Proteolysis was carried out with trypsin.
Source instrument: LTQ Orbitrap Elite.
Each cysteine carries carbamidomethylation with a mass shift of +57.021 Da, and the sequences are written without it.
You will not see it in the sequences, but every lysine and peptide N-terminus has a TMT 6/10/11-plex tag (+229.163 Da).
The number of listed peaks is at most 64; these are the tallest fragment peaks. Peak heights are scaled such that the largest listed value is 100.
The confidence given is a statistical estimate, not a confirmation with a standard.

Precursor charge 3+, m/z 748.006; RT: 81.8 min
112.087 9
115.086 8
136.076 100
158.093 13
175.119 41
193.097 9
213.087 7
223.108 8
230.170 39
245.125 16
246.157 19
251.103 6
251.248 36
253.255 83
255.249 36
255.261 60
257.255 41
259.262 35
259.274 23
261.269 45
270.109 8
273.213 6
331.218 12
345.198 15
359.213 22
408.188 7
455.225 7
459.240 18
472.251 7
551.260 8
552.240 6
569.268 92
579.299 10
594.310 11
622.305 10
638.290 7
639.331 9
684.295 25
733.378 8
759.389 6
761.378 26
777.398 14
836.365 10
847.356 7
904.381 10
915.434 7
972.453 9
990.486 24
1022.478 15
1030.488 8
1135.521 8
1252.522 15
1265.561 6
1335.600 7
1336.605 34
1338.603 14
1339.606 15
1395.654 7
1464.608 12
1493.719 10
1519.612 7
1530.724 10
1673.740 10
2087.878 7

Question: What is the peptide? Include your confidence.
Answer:
* DNYRPDGYQGYN[+0.9840]GSYSR: 0.99

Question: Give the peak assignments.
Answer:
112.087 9 imm R-NH3
115.086 8 ?
136.076 100 imm Y
158.093 13 y(1)-NH3
175.119 41 y(1)
193.097 9 ?
213.087 7 int PD
223.108 8 int SY-CO
230.170 39 cleaved tag
245.125 16 y(2)-NH3
246.157 19 ?
251.103 6 int SY
251.248 36 ?
253.255 83 ?
255.249 36 ?
255.261 60 ?
257.255 41 ?
259.262 35 ?
259.274 23 ?
261.269 45 ?
270.109 8 int PDG
273.213 6 ?
331.218 12 ?
345.198 15 b(1)
359.213 22 ?
408.188 7 y(3)-NH3
455.225 7 ?
459.240 18 b(2)
472.251 7 ?
551.260 8 y(5)-H2O
552.240 6 y(5)-NH3
569.268 92 y(5)
579.299 10 ?
594.310 11 a(3)
622.305 10 b(3)
638.290 7 ?
639.331 9 ?
684.295 25 y(6)
733.378 8 ?
759.389 6 ?
761.378 26 b(4)-NH3
777.398 14 ?
836.365 10 ?
847.356 7 y(7)
904.381 10 y(8)
915.434 7 ?
972.453 9 ?
990.486 24 b(6)
1022.478 15 ?
1030.488 8 b(7)-NH3
1135.521 8 ?
1252.522 15 y(11)
1265.561 6 ?
1335.600 7 ?
1336.605 34 ?
1338.603 14 ?
1339.606 15 ?
1395.654 7 b(10)
1464.608 12 y(13)
1493.719 10 ?
1519.612 7 ?
1530.724 10 ?
1673.740 10 b(12)
2087.878 7 ?

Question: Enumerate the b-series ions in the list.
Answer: b1, b2, b3, b6, b10 and b12.

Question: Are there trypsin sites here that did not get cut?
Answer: Count: 0.

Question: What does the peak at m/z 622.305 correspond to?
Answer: The signal at m/z 622.305 corresponds to b(3), namely the first 3 residues (DNY), charge 1+.

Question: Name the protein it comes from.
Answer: Caprin-1 (MGAL_10B085998, A0A8B6D5B7), residues 437 to 453.